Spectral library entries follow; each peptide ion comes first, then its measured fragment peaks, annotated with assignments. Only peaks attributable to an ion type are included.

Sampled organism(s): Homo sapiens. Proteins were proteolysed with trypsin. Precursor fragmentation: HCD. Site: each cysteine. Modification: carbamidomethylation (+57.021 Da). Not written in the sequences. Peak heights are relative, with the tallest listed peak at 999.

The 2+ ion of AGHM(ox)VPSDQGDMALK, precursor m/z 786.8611
(110.0712, 474) "imm. H"
(129.1026, 128) "y(1)-H2O"
(130.0864, 74) "y(1)-NH3"
(147.1128, 157) "y(1)"
(238.1305, 62) "a(3)"
(248.1140, 104) "b(3)-H2O"
(260.1975, 125) "y(2)"
(266.1250, 597) "b(3)"
(285.1021, 98) "internal HM(ox)"
(331.2338, 67) "y(3)"
(349.1609, 192) "b(4)-CH4SO"
(413.1604, 510) "b(4)"
(448.2291, 222) "b(5)-CH4SO"
(462.2749, 172) "y(4)"
(484.2346, 189) "a(5)"
(512.2271, 307) "b(5)"
(556.2263, 89) "b(11)++"
(600.2303, 144) "internal PSDQGD"
(754.8608, 98) "precursor-CH4SO++"
(762.3856, 102) "y(7)"
(877.4012, 51) "y(8)"
(964.4376, 66) "y(9)"
(1047.4528, 61) "b(11)-CH4SO"
(1061.4934, 999) "y(10)"
(1111.4471, 77) "b(11)"
(1160.5592, 216) "y(11)"
(1243.5938, 140) "y(12)-CH4SO"
(1249.5219, 71) "b(13)-CH4SO"
(1307.5950, 62) "y(12)"
Probability: 0.99

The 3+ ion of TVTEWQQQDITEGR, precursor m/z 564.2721
(158.0924, 53) "y(1)-NH3"
(159.0916, 353) "imm. W"
(173.1283, 999) "a(2)"
(175.1184, 93) "y(1)"
(201.1232, 341) "b(2)"
(203.1025, 105) "internal TE-CO"
(215.1140, 52) "y(2)-NH3"
(231.0975, 159) "internal TE"
(232.1404, 277) "y(2)"
(257.1233, 43) "internal QQ"
(284.1611, 62) "b(3)-H2O"
(302.1707, 50) "b(3)"
(315.1449, 113) "internal WQ"
(361.1829, 119) "y(3)"
(413.2025, 81) "b(4)-H2O"
(417.1767, 69) "internal TEW"
(431.2135, 71) "b(4)"
(462.2306, 533) "y(4)"
(464.7300, 43) "y(8)-H2O++"
(465.2148, 46) "y(8)-NH3++"
(575.3152, 346) "y(5)"
(599.2825, 44) "b(5)-H2O"
(690.3417, 425) "y(6)"
(801.3755, 95) "y(7)-NH3"
(818.4014, 228) "y(7)"
(929.4356, 86) "y(8)-NH3"
(946.4572, 142) "y(8)"
(1057.4939, 63) "y(9)-NH3"
(1074.5134, 44) "y(9)"
Probability: 0.99